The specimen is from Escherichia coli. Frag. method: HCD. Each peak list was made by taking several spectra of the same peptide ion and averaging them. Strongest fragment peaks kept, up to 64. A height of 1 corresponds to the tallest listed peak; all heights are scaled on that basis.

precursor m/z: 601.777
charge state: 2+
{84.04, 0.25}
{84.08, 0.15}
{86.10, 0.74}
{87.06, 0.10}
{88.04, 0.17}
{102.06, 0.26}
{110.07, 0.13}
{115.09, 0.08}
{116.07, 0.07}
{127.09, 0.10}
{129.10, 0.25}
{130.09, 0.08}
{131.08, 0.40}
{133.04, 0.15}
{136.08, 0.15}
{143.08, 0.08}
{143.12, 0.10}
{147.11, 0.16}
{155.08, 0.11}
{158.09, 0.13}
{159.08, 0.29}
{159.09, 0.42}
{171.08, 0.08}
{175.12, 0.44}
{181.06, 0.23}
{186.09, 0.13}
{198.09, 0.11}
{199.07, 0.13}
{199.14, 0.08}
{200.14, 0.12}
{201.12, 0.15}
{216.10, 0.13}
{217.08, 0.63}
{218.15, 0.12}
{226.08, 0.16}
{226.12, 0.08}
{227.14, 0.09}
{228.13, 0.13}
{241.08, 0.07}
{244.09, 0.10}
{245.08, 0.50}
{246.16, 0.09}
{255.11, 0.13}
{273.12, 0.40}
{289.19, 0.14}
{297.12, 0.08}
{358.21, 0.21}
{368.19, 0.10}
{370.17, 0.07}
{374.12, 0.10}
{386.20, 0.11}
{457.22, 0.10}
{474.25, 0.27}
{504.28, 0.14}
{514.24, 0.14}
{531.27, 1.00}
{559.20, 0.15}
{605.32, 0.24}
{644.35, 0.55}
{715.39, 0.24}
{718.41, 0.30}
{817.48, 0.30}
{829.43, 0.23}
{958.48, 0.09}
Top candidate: DEENALGPMAR (confidence 0.99)
Modifications: none
Formula: C48H79N15O19S
Monoisotopic mass: 1201.5397 Da
Cleavages seen: 8 of 10
From protein: Succinate semialdehyde dehydrogenase [NAD(P)+] Sad (sad, P76149)
Protein positions: 302-312
Residues the ladder does not order: D1-E2, P8-M9
Peaks accounted for:
84.04	Imm-E-H2O
86.10	Imm-L/I
87.06	Imm-N
88.04	a1
102.06	Imm-E
127.09	int. GP-CO
155.08	int. GP
158.09	y1-NH3
175.12	y1
186.09	int. NA
216.10	int. EN-CO
217.08	a2
226.08	int. EN-H2O
244.09	int. EN
245.08	b2
246.16	y2
374.12	b3
457.22	y4-NH3
474.25	y4
514.24	y5-NH3
531.27	y5
559.20	b5
644.35	y6
715.39	y7
829.43	y8
958.48	y9